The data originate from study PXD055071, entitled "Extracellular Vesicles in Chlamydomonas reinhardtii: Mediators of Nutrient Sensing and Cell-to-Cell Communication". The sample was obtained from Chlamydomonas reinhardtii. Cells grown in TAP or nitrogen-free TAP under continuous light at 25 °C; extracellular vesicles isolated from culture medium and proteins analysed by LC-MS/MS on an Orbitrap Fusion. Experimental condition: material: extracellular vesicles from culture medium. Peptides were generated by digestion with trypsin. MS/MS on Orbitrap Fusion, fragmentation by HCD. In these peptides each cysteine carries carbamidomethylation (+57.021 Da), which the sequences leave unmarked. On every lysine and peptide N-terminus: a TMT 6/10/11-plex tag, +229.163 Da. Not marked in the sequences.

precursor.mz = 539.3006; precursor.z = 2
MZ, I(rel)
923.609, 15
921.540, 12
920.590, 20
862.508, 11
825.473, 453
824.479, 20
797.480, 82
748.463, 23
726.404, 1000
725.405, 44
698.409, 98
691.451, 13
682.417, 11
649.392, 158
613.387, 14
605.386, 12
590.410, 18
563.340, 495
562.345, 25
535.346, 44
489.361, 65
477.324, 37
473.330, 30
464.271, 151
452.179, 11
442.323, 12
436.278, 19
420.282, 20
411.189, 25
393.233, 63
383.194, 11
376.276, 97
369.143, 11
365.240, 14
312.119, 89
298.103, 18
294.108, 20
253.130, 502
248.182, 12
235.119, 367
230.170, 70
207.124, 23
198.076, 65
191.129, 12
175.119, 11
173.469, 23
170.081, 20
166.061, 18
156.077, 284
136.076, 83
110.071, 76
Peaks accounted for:
y1: 156.077
y2: 253.130
b1: 393.233
b2: 464.271
b3: 563.340
b4: 726.404
b5: 825.473
y2-H2O: 235.119
a1: 365.240
a2: 436.278
a3: 535.346
a4: 698.409
a5: 797.480
immonium H: 110.071
immonium Y: 136.076
intact tag: 230.170
Match: YAVYVPH - secure, 98%
Modifications: only the fixed ones
Calculated mass: 1076.5858 Da
Precursor error: +0.8 ppm
Cleavages seen: 6 of 6
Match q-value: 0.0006
Protein: Small ribosomal subunit protein uS7 domain-containing protein (CHLRE_06g290950v5, A0A2K3DQA6)
Residues: 34-40
Order taken from the database: none